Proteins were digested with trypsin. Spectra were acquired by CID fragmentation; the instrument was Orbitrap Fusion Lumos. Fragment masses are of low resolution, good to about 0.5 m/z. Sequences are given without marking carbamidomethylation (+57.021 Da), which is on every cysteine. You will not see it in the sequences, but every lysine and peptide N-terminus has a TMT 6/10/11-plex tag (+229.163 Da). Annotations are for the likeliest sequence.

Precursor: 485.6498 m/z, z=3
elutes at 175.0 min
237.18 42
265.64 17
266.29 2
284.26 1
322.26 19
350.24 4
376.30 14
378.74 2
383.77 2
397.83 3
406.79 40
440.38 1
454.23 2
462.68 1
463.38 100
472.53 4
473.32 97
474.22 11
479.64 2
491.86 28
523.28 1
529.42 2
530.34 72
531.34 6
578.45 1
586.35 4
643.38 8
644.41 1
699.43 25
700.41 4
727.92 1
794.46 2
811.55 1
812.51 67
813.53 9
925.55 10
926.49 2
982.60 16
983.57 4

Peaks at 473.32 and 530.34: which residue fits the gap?
Here the gap is 57.02, a match for glycine (G) with its residue mass of 57.02.

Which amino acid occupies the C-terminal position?
Lysine (K)

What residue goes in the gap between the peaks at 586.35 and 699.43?
Delta = 113.08; match: leucine or isoleucine (L/I) (residue mass 113.08).

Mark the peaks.
| m/z | ion |
|---|---|
| 237.18 | y2^2+ |
| 265.64 | y3^2+ |
| 322.26 | y4^2+ |
| 350.24 | b4^2+ |
| 376.30 | y1 |
| 378.74 | y5^2+ |
| 397.83 | b5-H2O^2+ |
| 406.79 | b5^2+ |
| 463.38 | b6^2+ |
| 473.32 | y2 |
| 474.22 | y2 isotope |
| 479.64 | prec-H2O^3+ |
| 491.86 | b7^2+ |
| 530.34 | y3 |
| 586.35 | b3 |
| 643.38 | y4 |
| 644.41 | y4 isotope |
| 699.43 | b4 |
| 700.41 | b4 isotope |
| 794.46 | b5-H2O |
| 812.51 | b5 |
| 813.53 | b5 isotope |
| 925.55 | b6 |
| 926.49 | b6 isotope |
| 982.60 | b7 |
| 983.57 | b7 isotope |

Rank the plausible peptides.
LQDLLLGPK (confident, 99%)